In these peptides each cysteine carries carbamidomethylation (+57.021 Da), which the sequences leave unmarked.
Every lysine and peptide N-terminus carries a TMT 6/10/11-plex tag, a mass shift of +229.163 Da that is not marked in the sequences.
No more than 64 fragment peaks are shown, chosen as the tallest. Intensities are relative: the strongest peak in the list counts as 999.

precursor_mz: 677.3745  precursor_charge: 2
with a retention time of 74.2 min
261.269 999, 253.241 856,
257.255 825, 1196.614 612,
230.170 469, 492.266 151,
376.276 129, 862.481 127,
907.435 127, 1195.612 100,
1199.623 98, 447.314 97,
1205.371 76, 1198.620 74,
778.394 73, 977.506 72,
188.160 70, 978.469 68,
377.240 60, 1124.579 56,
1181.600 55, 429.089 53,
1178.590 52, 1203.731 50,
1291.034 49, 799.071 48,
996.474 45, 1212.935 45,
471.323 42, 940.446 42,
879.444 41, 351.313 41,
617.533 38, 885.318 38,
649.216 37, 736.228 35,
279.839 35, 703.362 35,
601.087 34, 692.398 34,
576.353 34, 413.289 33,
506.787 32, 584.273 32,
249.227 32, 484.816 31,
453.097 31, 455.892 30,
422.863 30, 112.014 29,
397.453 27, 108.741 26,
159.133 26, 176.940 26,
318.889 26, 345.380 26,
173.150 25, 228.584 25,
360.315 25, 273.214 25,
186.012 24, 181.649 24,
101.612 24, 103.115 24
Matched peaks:
| m/z | ion |
|---|---|
| 230.170 | tag ion |
| 376.276 | y1 |
| 377.240 | b1 |
| 447.314 | y2 |
| 492.266 | b2 |
| 576.353 | y3 |
| 778.394 | b5 |
| 862.481 | y6 |
| 879.444 | a6 |
| 907.435 | b6 |
| 977.506 | y7 |
| 978.469 | b7 |
ID: FDGQTEAK
Est. probability: 90%
PTMs: only the fixed ones; Elemental formula: C54[13C]8H98N12[15N]2O19; Share of listed intensity explained: 22%; Bonds covered: 5 of 7; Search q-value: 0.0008; From protein: alpha-1,2-Mannosidase (MGAL_10B067282, A0A8B6CP29); Location: 642-649; Organism: Mytilus galloprovincialis; Neutral mass: 1352.734 Da; Residues whose order the peaks leave open: G3-T5

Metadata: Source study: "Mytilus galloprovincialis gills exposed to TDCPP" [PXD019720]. The biological material was derived from Mytilus galloprovincialis. Sample conditions: run type: fraction series; material: gills; mixed conditions: control, solvent control (acetone) and TDCPP 10 µg/L at 7 and 28 days; extract: high pH reversed-phase peptide fraction; fraction: fraction 3. The proteins underwent trypsin digestion. Which instrument? LTQ Orbitrap Elite.